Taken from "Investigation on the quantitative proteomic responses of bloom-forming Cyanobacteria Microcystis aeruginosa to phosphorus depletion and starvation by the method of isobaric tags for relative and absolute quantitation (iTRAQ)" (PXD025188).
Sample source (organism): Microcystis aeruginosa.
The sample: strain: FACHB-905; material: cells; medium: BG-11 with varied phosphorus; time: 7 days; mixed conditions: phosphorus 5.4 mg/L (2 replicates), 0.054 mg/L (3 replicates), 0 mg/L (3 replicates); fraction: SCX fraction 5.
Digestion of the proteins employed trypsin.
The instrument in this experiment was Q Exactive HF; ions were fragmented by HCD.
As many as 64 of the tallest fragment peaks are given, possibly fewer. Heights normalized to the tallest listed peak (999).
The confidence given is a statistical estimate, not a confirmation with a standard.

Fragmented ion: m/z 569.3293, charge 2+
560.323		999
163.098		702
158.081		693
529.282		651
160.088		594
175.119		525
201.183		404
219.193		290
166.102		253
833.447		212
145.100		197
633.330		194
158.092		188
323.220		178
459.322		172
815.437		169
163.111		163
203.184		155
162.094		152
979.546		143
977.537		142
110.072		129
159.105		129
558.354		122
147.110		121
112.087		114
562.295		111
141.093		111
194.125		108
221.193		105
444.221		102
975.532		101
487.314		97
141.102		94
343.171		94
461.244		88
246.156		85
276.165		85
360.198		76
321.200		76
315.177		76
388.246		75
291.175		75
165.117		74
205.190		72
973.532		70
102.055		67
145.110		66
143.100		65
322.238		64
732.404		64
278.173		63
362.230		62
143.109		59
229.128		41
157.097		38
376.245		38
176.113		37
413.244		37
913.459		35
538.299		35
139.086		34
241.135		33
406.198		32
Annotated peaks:
- 175.119: y1
- 246.156: y2
- 360.198: y3
- 461.244: y4
- 562.295: y5
- 633.330: y6
- 732.404: y7
- 158.092: y1-NH3
- 229.128: y2-NH3
- 343.171: y3-NH3
- 444.221: y4-NH3
- 487.314: b2-H2O
- 558.354: b3-H2O
- 560.323: precursor-H2O++
- 112.087: Imm-R-NH3
Leading candidate: [+304.2054]-TVATTNAR 99%
Modified residues: an iTRAQ 8-plex tag on the N-terminus; Precursor error: -1.4 ppm; Cleavages seen: 7 of 7; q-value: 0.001; Protein match: DUF3386 domain-containing protein (MAE_15540, B0JV42); Location: 2-9